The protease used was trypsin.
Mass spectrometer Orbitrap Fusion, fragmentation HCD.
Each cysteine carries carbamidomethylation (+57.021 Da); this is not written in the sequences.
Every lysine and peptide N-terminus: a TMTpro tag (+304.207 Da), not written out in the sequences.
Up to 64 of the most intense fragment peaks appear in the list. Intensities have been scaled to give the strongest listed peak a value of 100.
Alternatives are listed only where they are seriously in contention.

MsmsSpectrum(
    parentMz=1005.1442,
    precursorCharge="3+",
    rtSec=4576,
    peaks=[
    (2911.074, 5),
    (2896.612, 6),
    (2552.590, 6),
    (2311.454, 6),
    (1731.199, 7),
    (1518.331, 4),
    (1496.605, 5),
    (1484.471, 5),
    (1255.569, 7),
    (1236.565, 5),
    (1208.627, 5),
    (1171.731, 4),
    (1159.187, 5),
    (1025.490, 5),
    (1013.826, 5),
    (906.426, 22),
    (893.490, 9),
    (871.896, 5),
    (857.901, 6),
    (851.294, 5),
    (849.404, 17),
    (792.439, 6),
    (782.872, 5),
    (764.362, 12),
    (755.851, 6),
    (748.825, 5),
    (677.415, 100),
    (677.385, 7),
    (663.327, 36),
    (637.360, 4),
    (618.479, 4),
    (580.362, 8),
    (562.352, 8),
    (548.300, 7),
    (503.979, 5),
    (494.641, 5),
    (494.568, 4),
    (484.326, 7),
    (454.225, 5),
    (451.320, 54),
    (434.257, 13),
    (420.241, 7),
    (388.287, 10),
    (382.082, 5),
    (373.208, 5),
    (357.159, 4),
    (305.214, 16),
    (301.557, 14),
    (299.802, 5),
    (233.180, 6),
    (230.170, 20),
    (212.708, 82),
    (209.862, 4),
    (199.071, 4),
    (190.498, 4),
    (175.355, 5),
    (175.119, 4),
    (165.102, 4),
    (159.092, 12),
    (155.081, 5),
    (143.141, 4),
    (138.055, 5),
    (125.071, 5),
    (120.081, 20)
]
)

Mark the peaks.
120.081 immonium F | 159.092 immonium W | 305.214 intact tag | 434.257 b1+ | 451.320 y1+ | 548.300 b2+ | 562.352 y2-H2O+ | 580.362 y2+ | 663.327 b3+ | 677.415 y3+ | 792.439 y4+ | 849.404 b4+ | 893.490 y5+ | 906.426 b5+ | 1208.627 y8+ | 1236.565 b8-H2O+

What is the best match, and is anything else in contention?
ENDWGFSNFM(ox)AWSEVTDPEK (99%)